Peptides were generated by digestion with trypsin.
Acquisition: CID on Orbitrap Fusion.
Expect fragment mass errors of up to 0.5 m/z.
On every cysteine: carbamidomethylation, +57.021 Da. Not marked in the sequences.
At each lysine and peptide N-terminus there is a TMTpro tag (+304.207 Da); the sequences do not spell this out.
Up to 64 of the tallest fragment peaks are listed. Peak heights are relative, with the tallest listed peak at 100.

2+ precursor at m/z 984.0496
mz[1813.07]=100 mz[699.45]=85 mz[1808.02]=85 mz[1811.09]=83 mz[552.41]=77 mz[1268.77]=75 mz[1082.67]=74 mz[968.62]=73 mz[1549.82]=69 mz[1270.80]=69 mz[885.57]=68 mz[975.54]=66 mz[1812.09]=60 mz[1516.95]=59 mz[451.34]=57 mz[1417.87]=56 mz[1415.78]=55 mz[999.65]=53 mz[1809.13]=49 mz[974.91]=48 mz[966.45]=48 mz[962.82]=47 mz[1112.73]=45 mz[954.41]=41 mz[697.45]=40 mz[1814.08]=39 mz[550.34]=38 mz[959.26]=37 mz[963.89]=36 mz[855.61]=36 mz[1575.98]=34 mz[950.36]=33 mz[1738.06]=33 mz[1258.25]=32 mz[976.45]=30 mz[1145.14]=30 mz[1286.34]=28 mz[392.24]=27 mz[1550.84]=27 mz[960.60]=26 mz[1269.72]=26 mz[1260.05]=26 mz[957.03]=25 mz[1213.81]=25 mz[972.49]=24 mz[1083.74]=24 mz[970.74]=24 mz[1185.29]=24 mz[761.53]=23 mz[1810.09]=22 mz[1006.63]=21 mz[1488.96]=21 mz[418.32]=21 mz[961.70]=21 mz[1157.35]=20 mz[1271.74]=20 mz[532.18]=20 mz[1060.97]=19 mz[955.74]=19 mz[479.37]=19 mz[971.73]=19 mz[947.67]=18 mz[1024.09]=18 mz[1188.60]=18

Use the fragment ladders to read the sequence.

At charge 2+, a precursor m/z of 984.0496 gives a neutral mass of 1966.085 Da.

The y ladder begins at 19.018 (water plus a proton) and is read from the C-terminus:
y2 552.41: +533.39 = a gap, perhaps K(+304.21) + T
y3 699.45: +147.04 = F
y4 885.57: +186.12 = W
y5 999.65: +114.08 = N
y6 1112.73: +113.08 = L/I
y7 1213.81: +101.08 = T
y8 1270.80: +56.99 = G
y9 1417.87: +147.07 = F
y10 1488.96: +71.09 = A
y11 1575.98: +87.02 = S
Delta mass, final y ion to intact peptide (MH+): 391.11 = S with the terminal +304.21

b ladder as read from the N-terminus, with a proton (1.007) as the base:
b1 392.24: +391.23 = S with the terminal +304.21
b2 479.37: +87.13 = S
b3 550.34: +70.97 = A
b4 697.45: +147.11 = F
b6 855.61: +158.16 = a gap, perhaps A + S, or G + T
b7 968.62: +113.01 = L/I
b8 1082.67: +114.05 = N
b9 1268.77: +186.10 = W
b10 1415.78: +147.01 = F
b11 1516.95: +101.17 = T
Taking water and the last b ion from MH+ leaves 432.13 = K(+304.21)

SSAFGTLNWFTK, calculated mass 1966.081 Da, is the peptide that was matched. Caveat: nothing in these steps tells L from I.

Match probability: 99%
Peak annotations:
392.24: b1
451.34: a2 or y1
479.37: b2
550.34: b3
552.41: y2
697.45: b4
699.45: y3
855.61: b6
885.57: y4
968.62: b7
974.91: precursor-H2O++
999.65: y5
1082.67: b8
1083.74: b8 isotope
1112.73: y6
1213.81: y7
1268.77: b9
1269.72: b9 isotope
1270.80: y8
1271.74: y8 isotope
1415.78: b10
1417.87: y9
1488.96: y10
1516.95: b11
1575.98: y11